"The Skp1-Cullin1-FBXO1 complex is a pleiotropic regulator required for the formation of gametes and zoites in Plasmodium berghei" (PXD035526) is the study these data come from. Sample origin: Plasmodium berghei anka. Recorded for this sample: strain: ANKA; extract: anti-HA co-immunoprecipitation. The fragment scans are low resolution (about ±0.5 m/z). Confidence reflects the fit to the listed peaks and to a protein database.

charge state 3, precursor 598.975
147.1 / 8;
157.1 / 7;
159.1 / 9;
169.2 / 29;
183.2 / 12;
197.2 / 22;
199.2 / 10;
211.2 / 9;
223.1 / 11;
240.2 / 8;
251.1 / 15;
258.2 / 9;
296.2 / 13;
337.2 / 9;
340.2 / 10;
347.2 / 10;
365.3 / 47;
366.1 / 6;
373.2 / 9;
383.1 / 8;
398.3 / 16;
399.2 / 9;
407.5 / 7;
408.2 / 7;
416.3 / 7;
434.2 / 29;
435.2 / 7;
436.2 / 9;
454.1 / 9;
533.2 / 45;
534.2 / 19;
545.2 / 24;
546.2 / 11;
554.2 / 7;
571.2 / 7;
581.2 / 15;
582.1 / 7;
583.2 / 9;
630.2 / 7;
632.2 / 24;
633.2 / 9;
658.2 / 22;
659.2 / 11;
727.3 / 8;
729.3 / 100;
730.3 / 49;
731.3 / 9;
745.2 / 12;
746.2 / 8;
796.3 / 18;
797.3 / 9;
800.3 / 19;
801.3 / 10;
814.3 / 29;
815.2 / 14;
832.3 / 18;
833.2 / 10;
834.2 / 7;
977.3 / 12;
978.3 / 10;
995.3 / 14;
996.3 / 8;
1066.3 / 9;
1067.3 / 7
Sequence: IHFM(ox)LSSYAPVVSAEK (99%)
Theoretical neutral mass: 1793.9022 Da
Share of listed intensity explained: 65%
Bond coverage: 12 of 15
Measured neutral mass: 1793.903 Da
Residues the ladder does not order: I1-H2, F3-M4, A14-E15
What each peak is:
147.1 / 8 (y1);
157.1 / 7 (unassigned);
159.1 / 9 (unassigned);
169.2 / 29 (unassigned);
183.2 / 12 (unassigned);
197.2 / 22 (unassigned);
199.2 / 10 (unassigned);
211.2 / 9 (unassigned);
223.1 / 11 (a2);
240.2 / 8 (unassigned);
251.1 / 15 (b2);
258.2 / 9 (unassigned);
296.2 / 13 (unassigned);
337.2 / 9 (unassigned);
340.2 / 10 (unassigned);
347.2 / 10 (y3);
365.3 / 47 (y7++);
366.1 / 6 (unassigned);
373.2 / 9 (b6++);
383.1 / 8 (unassigned);
398.3 / 16 (unassigned);
399.2 / 9 (unassigned);
407.5 / 7 (unassigned);
408.2 / 7 (unassigned);
416.3 / 7 (unassigned);
434.2 / 29 (y4);
435.2 / 7 (y4 isotope);
436.2 / 9 (unassigned);
454.1 / 9 (unassigned);
533.2 / 45 (y5);
534.2 / 19 (y5 isotope);
545.2 / 24 (b4);
546.2 / 11 (b4 isotope);
554.2 / 7 (unassigned);
571.2 / 7 (unassigned);
581.2 / 15 (unassigned);
582.1 / 7 (unassigned);
583.2 / 9 (unassigned);
630.2 / 7 (a5);
632.2 / 24 (y6);
633.2 / 9 (y6 isotope);
658.2 / 22 (b5);
659.2 / 11 (b5 isotope);
727.3 / 8 (b6-H2O);
729.3 / 100 (y7);
730.3 / 49 (y7 isotope);
731.3 / 9 (unassigned);
745.2 / 12 (b6);
746.2 / 8 (unassigned);
796.3 / 18 (unassigned);
797.3 / 9 (unassigned);
800.3 / 19 (y8);
801.3 / 10 (y8 isotope);
814.3 / 29 (b7-H2O);
815.2 / 14 (b7-H2O isotope);
832.3 / 18 (b7);
833.2 / 10 (b7 isotope);
834.2 / 7 (unassigned);
977.3 / 12 (b8-H2O);
978.3 / 10 (unassigned);
995.3 / 14 (b8);
996.3 / 8 (b8 isotope);
1066.3 / 9 (b9);
1067.3 / 7 (b9 isotope)